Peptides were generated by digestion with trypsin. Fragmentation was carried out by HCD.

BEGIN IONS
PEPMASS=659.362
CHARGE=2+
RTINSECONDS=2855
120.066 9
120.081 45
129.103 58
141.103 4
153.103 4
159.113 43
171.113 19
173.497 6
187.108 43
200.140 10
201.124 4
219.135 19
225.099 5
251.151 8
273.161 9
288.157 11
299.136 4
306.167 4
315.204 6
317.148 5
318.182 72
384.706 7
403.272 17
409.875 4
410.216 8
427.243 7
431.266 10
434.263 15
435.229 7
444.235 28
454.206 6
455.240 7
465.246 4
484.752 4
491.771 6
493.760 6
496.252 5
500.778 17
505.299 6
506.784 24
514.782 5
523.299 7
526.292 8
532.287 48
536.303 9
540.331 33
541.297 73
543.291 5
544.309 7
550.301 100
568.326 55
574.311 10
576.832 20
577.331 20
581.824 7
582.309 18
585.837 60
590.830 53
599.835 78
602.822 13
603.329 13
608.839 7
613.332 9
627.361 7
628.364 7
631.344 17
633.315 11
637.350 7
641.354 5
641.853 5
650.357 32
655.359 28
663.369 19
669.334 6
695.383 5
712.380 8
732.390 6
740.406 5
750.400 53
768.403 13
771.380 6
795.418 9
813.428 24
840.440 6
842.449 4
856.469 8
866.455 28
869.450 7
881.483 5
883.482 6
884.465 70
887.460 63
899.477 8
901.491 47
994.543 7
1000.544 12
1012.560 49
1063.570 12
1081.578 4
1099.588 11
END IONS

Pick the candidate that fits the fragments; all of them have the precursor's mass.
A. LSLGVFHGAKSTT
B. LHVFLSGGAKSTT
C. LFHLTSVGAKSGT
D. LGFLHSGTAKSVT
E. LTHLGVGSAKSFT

Answer: D

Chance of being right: 0.99
Peak assignments: 550.301 is b11^2 | 599.835 is b12^2 | 541.297 is b11-H2O^2 | 318.182 is b3 | 884.465 is b9 | 887.460 is y9 | 568.326 is b5 | 590.830 is b12-H2O^2 | 750.400 is y8 | 1012.560 is b10 | 120.081 is imm(F) | 187.108 is SV internal | 159.113 is SV-CO internal | 540.331 is a5 | 650.357 is p-H2O^2 | 444.235 is y9^2 | 866.455 is b9-H2O | 655.359 is b6 | 506.784 is b10^2 | 813.428 is b8 | 171.113 is b2 | 663.369 is y7 | 219.135 is y2 | 403.272 is a4 | 500.778 is y10^2 | 434.263 is y4 | 603.329 is y12^2 isotope | 602.822 is y12^2 | 1000.544 is y10 | 288.157 is y3-H2O | 1099.588 is b11 | 574.311 is y11^2 | 200.140 is AK internal | 431.266 is b4 | 795.418 is b8-H2O | 120.066 is y1 | 251.151 is LH internal | 712.380 is b7 | 856.469 is a9 | 435.229 is y9-H2O^2 | 637.350 is b6-H2O | 869.450 is y9-H2O | 994.543 is b10-H2O | 455.240 is GFLH internal | 627.361 is a6 | 315.204 is KSV internal | 732.390 is y8-H2O | 505.299 is y5 | 491.771 is y10-H2O^2 | 317.148 is SGTA internal | 225.099 is HS internal | 306.167 is y3 | 201.124 is y2-H2O | 153.103 is b2-H2O | 1081.578 is b11-H2O